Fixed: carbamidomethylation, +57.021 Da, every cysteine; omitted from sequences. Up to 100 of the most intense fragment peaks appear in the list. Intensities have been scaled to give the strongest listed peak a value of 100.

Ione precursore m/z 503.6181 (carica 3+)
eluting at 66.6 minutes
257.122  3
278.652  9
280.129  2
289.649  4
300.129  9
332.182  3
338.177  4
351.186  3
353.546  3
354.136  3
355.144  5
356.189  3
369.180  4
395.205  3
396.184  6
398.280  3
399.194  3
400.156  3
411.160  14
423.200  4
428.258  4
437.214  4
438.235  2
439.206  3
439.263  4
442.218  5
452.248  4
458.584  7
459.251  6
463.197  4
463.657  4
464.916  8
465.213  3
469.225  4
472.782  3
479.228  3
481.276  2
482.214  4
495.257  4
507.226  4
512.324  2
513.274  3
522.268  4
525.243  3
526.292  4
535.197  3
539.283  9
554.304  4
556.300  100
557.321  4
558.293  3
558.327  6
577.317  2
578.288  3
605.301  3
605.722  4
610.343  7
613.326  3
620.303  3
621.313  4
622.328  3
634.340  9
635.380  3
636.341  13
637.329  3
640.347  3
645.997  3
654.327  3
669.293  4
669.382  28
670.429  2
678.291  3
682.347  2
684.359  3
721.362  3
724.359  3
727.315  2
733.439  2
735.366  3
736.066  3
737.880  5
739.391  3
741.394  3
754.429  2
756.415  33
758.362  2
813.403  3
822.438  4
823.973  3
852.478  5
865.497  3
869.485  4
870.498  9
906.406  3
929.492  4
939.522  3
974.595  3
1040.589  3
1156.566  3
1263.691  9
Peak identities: 459.251: y3, 556.300: y4, 278.652: y4^2, 669.382: y5, 756.415: y6, 869.485: y7, 577.317: y10^2, 356.189: b3, 640.347: b6, 442.218: y3-17, 539.283: y4-17, 739.391: y6-17, 852.478: y7-17, 1263.691: y11-18, 338.177: b3-18, 622.328: b6-18, 822.438: b8-18, 257.122: internal-QQ, 300.129: internal-QNG
Potential peptides:
1. VQQNGLLSLPFHR, 99%
Chemical formula: C68H109N21O18; Matched intensity: 44%; Cleavages seen: 6 of 12; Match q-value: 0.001; Protein match: DUF3570 domain-containing protein (SAMN05444388_12510, A0A1M5W928); Position in protein: 224-236; Observed mass: 1507.832 Da; Specificity: one end was not made by the enzyme; Stretches of unproven order: V1-Q3, N4-L6, F11-R13

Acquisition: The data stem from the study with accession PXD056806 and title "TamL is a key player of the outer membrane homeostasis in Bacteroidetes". Source organism: Flavobacterium johnsoniae. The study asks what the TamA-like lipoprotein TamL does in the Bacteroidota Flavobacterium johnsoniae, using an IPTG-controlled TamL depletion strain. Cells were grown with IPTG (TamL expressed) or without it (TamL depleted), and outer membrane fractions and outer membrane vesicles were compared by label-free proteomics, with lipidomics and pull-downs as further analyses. Conditions of this sample: medium: CYE medium. The protease here was trypsin. Note that the instrument was timsTOF Pro.